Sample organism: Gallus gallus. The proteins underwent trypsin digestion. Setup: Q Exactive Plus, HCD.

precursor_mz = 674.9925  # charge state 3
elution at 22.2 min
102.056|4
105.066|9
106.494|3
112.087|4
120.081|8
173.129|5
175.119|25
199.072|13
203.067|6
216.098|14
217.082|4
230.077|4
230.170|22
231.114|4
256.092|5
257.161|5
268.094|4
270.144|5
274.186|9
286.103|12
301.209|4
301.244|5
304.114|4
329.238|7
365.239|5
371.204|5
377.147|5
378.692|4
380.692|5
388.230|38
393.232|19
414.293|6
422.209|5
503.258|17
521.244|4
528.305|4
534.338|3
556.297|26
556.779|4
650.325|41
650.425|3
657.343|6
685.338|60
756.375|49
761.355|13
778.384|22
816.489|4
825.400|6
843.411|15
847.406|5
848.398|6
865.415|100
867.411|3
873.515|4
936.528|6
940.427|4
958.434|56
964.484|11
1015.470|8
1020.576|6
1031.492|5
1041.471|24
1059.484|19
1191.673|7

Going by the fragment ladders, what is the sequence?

From precursor m/z 674.9925 and charge 3+, the neutral mass comes to 2021.956 Da.

y ladder, starting at 19.018 for water plus a proton, read from the C-terminus:
y1 175.119: +156.101 = R
y2 274.186: +99.067 = V
y3 388.230: +114.044 = N
y4 503.258: +115.028 = D
y5 650.325: +147.067 = F
y6 778.384: +128.059 = Q
y7 865.415: +87.031 = S
y8 964.484: +99.069 = V
Between the last y ion and the whole peptide (MH+): 1058.48 = a gap, not read here

We read the b series from the N-terminus, starting from a proton (1.007):
b1 393.232: +392.225 = Y with the terminal +229.16
b2 556.297: +163.065 = Y
b3 685.338: +129.041 = E
b4 756.375: +71.037 = A
b5 843.411: +87.036 = S
b6 958.434: +115.023 = D
b7 1059.484: +101.050 = T

The peptide matched here is (tmt)-YYEASDTVSQFDNVR; its mass is calculated as 2021.953 Da.

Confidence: near certain
Fragment ions: y1 = 175.119, y2 = 274.186, y3 = 388.230, y4 = 503.258, y5 = 650.325, y6 = 778.384, y7 = 865.415, y8 = 964.484, b1 = 393.232, b2 = 556.297, b3 = 685.338, b4 = 756.375, b5 = 843.411, b6 = 958.434, b7 = 1059.484, y2-17 = 257.161, y3-17 = 371.204, y6-17 = 761.355, y6-18^2+ = 380.692, y7-18 = 847.406, b5-18 = 825.400, b6-18 = 940.427, b7-18 = 1041.471, a1 = 365.239, a2 = 528.305, a3 = 657.343, a7 = 1031.492, internal DT-18 = 199.072, internal SD = 203.067, internal SQ = 216.098, internal DT = 217.082, internal DN = 230.077, internal SDT-18 = 286.103, internal SDT = 304.114, internal FDN = 377.147, immonium E = 102.056, immonium R-17 = 112.087, immonium F = 120.081, cleaved tag = 230.170